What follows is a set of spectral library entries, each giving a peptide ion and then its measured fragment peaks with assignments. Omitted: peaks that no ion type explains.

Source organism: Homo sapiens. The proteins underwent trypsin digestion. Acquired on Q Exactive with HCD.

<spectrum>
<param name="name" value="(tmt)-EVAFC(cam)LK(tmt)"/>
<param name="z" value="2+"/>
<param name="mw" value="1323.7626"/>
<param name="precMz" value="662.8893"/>
<mz>120.08 230.17 331.22 359.21 376.28 430.29 458.28 489.36 501.32 529.32 648.39 649.39 676.39 796.46 808.42 836.42 867.50 949.50 966.57</mz>
<abundance>21 100 20 41 67 10 25 18 7 24 3 14 11 15 9 11 14 7 14</abundance>
<label>"imm. F" "cleaved tag" "a1" "b1" "y1" "a2" "b2" "y2" "a3" "b3" "a4" "y3" "b4" "y4" "a5" "b5" "y5" "b6" "y6"</label>
</spectrum>
Probability: 0.99

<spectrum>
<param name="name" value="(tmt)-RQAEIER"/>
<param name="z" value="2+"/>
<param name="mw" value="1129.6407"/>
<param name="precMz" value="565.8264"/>
<mz>157.11 158.09 175.12 230.17 243.13 286.15 287.13 304.16 329.15 357.71 386.27 400.22 414.25 417.25 478.77 497.30 546.29 557.31 568.34 585.36 617.33 686.41 697.38 714.41 727.37 728.36 745.38 810.47 827.49 928.54 939.51 956.53</mz>
<abundance>2 8 56 13 2 1 5 1 2 13 9 1 2 11 5 4 1 100 8 2 6 7 23 16 3 2 15 7 2 13 7 13</abundance>
<label>"y1-H2O" "y1-NH3" "y1" "cleaved tag" "internal-EI" "y2-H2O" "y2-NH3" "y2" "internal-QAE" "b4^2+" "b1" "y3-NH3" "b5^2+" "y3" "b6^2+" "b2-NH3" "y4" "prec-NH3^2+" "b3-NH3" "b3" "y5" "a4" "b4-NH3" "b4" "y6-H2O" "y6-NH3" "y6" "b5-NH3" "b5" "a6" "b6-NH3" "b6"</label>
</spectrum>
Probability: 0.99

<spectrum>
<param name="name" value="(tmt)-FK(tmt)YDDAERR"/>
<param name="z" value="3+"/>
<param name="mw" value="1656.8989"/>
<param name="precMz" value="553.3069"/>
<mz>136.08 157.11 158.09 175.12 230.17 266.15 314.19 323.67 331.22 349.24 367.75 377.24 506.80 513.29 514.27 531.30 547.30 547.63 564.31 599.83 629.30 646.33 664.35 1012.59 1127.61</mz>
<abundance>4 8 10 100 57 8 4 6 6 5 5 10 23 3 6 9 13 20 47 11 7 8 14 5 6</abundance>
<label>"imm. Y" "y1-H2O" "y1-NH3" "y1" "cleaved tag" "y4^2+" "y2-NH3" "y5^2+" "y2" "a1" "b2^2+" "b1" "b4^2+" "y4-H2O" "y4-NH3" "y4" "prec-H2O^3+" "prec-NH3^3+" "b5^2+" "b6^2+" "y5-NH3" "y5" "b7^2+" "b4" "b5"</label>
</spectrum>
Probability: 0.99

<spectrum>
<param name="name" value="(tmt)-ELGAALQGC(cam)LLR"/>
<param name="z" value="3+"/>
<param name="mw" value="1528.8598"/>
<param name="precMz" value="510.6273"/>
<mz>133.04 157.13 158.09 175.12 185.13 186.09 199.18 218.06 227.18 230.17 242.15 246.13 271.18 274.12 288.20 331.14 331.22 346.12 359.21 384.26 401.29 444.30 472.30 529.32 561.32 572.36 600.36 601.31 618.34 643.40 671.39 729.37 746.40 784.48 859.48</mz>
<abundance>4 4 5 23 2 2 2 11 1 12 4 4 7 2 9 7 7 3 17 2 9 4 11 53 8 21 100 3 56 16 83 24 37 9 7</abundance>
<label>"imm. C(cam)" "internal-AL-CO" "y1-NH3" "y1" "internal-AL" "internal-QG" "internal-LL-CO" "internal-GC(cam)" "internal-LL" "cleaved tag" "internal-LQ" "internal-C(cam)L-CO" "y2-NH3" "internal-C(cam)L" "y2" "internal-GC(cam)L" "a1" "internal-QGC(cam)" "b1" "y3-NH3" "y3" "a2" "b2" "b3" "y4" "a4" "b4" "y5-NH3" "y5" "a5" "b5" "y6-NH3" "y6" "b6" "y7"</label>
</spectrum>
Probability: 0.99

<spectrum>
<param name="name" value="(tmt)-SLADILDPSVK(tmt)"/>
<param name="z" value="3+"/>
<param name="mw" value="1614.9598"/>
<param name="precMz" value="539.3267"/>
<mz>157.10 167.08 185.09 201.12 229.12 230.17 282.11 289.21 300.12 317.20 330.22 376.28 402.29 430.29 473.33 475.34 501.32 544.37 562.38 598.34 616.35 641.42 659.43 701.44 729.43 774.45 842.52 957.55</mz>
<abundance>5 3 7 3 3 16 3 2 1 8 8 32 4 11 1 21 7 5 31 1 100 2 31 3 26 3 4 9</abundance>
<label>"internal-PS-CO" "internal-PS-H2O" "internal-PS" "internal-DI-CO" "internal-DI" "cleaved tag" "internal-DPS-H2O" "a1" "internal-DPS" "b1" "y4^2+" "y1" "a2" "b2" "a3" "y2" "b3" "y3-H2O" "y3" "b4-H2O" "b4" "y4-H2O" "y4" "a5" "b5" "y5" "b6" "b7"</label>
</spectrum>
Probability: 0.99